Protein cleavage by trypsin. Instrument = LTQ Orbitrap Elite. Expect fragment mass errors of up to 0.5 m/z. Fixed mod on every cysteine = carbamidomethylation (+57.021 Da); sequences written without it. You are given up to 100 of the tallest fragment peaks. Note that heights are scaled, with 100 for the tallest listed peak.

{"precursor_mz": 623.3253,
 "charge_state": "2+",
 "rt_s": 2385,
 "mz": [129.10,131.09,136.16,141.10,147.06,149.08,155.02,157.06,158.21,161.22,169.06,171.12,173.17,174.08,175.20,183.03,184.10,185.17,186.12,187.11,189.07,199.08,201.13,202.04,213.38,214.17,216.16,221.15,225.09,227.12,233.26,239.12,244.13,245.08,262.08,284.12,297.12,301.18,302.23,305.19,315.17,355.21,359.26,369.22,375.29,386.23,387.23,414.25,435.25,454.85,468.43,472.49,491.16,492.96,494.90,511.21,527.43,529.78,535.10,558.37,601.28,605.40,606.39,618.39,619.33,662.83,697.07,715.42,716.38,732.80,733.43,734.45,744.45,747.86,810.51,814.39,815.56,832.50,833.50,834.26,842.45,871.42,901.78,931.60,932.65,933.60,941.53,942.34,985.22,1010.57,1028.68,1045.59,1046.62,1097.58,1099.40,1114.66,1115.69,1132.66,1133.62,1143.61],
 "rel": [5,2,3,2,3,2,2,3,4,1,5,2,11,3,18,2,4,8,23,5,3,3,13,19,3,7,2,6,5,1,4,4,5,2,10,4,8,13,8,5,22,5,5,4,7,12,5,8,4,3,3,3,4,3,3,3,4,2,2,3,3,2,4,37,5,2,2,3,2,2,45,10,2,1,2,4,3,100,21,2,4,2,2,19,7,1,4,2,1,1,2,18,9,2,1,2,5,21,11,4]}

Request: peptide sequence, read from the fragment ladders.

Precursor neutral mass is 1244.636 Da (m/z 623.3253, charge state 2+).

y series, read from the C-terminus, starting from water plus a proton (19.018):
y1 175.20: +156.18 = R
y2 262.08: +86.88 = S
y3 375.29: +113.21 = L/I
y5 618.39: +243.10 = a gap that may be D + K/Q, or E + N, or G + W, or R + S (this step gives no order)
y6 733.43: +115.04 = D
y7 832.50: +99.07 = V
y8 931.60: +99.10 = V
y9 1045.59: +113.99 = N
y10 1132.66: +87.07 = S
Remainder from the last y ion to MH+: 112.98 = L/I

For the b series, read from the N-terminus and start from a proton (1.007):
b2 201.13: +200.12 = a gap that may be A + E, or L/I + S, or T + V (this step gives no order)
b3 315.17: +114.04 = N
b4 414.25: +99.08 = V

What the steps support is LSNVVD[243.10]LSR; they leave the rest open. Mass does not tell L from I, so L stands for either.

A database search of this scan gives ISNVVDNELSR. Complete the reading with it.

- NE: calculated 243.086, observed 243.10
The peptide's calculated mass is 1244.636 Da.

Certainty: 0.99
Peaks accounted for:
* 158.21 = y1-NH3+
* 173.17 = a2+
* 175.20 = y1+
* 201.13 = b2+
* 262.08 = y2+
* 297.12 = b3-H2O+
* 315.17 = b3+
* 375.29 = y3+
* 386.23 = a4+
* 414.25 = b4+
* 618.39 = y5+
* 619.33 = y5+ 13C
* 715.42 = y6-H2O+
* 733.43 = y6+
* 734.45 = y6+ 13C
* 814.39 = y7-H2O+
* 832.50 = y7+
* 833.50 = y7+ 13C
* 931.60 = y8+
* 932.65 = y8+ 13C
* 1045.59 = y9+
* 1046.62 = y9+ 13C
* 1114.66 = y10-H2O+
* 1115.69 = y10-NH3+
* 1132.66 = y10+
* 1133.62 = y10+ 13C